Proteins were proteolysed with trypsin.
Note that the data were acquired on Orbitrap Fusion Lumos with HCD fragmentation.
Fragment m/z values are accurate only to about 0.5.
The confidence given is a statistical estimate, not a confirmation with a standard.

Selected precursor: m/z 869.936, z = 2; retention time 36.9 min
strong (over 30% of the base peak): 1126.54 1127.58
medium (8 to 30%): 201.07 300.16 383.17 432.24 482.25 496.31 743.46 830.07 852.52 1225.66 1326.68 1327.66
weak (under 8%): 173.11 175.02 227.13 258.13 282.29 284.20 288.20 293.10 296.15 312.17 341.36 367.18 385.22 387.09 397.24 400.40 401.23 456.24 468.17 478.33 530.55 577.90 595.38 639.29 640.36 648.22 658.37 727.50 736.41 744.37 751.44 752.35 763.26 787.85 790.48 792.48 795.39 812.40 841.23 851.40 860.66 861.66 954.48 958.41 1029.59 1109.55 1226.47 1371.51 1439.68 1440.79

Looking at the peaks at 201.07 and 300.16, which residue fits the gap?
Difference 99.09, in line with valine (V) (residue mass 99.07).

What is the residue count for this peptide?
Its length is 15 residues.

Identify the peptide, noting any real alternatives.
EAVITVPAYFTDEQR
Assignment confidence: very strong

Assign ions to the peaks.
175.02 = y1+, 432.24 = y3+, 648.22 = y5+, 795.39 = y6+, 958.41 = y7+, 1029.59 = y8+, 1126.54 = y9+, 1225.66 = y10+, 1326.68 = y11+, 1439.68 = y12+, 201.07 = b2+, 300.16 = b3+, 1109.55 = y9-NH3+, 282.29 = b3-H2O+, 496.31 = b5-H2O+, 595.38 = b6-H2O+, 173.11 = a2+, 385.22 = a4+, 1127.58 = y9+ isotope, 1226.47 = y10+ isotope, 1327.66 = y11+ isotope, 1440.79 = y12+ isotope